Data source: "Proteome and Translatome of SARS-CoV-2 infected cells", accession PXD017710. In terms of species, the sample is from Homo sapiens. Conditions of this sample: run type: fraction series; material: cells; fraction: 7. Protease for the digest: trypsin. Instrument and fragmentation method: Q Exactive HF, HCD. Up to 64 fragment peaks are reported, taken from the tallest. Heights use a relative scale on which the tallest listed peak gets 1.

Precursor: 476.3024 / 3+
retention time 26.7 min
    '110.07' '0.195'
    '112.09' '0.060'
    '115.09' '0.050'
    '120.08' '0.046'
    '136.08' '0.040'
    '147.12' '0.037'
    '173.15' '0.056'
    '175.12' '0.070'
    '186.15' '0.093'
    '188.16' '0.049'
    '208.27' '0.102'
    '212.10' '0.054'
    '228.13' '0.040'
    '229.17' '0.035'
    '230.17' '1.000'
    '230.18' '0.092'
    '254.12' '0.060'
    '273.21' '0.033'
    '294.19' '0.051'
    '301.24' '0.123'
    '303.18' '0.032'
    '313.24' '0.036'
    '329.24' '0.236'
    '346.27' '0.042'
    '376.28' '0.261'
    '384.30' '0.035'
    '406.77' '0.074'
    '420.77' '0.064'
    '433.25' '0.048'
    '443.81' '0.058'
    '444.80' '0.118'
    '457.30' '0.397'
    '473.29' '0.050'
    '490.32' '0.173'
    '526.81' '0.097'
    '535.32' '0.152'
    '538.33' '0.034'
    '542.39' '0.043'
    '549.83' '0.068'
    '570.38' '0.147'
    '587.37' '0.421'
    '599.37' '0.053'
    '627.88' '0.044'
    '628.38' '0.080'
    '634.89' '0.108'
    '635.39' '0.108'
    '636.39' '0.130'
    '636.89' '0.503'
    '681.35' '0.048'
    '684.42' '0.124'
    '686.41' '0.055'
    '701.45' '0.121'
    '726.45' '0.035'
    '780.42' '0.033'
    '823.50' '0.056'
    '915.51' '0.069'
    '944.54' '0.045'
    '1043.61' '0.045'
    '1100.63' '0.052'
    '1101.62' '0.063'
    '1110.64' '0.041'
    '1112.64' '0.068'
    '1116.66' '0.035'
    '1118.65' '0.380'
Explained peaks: 376.28 = y1 +K[+229.1629], 490.32 = y2 +N, 587.37 = y3 +P, 294.19 = y3++, 549.83 = y7++, 329.24 = b1 +[+229.1629]-V, 457.30 = b2 +Q, 570.38 = b3 +L, 684.42 = b4 +N, 420.77 = b5++ +R, 473.29 = y2-NH3, 726.45 = y4-NH3, 823.50 = b5-NH3, 301.24 = a1, 542.39 = a3, 112.09 = immonium R-NH3, 230.17 = cleaved tag
Match: [+229.1629]-VQLNRPNK[+229.1629]
Est. probability: 99%
Modifications: a TMT 6/10/11-plex tag on the N-terminus and a TMT 6/10/11-plex tag on K8; Elemental formula: C57[13C]8H113N17[15N]2O16; Mass error: +2.2 ppm; From protein: Delta(3,5)-Delta(2,4)-dienoyl-CoA isomerase, mitochondrial (ECH1, Q13011); Organism: Homo sapiens; Measured neutral mass: 1425.885 Da; Cleavage: one end was not made by the enzyme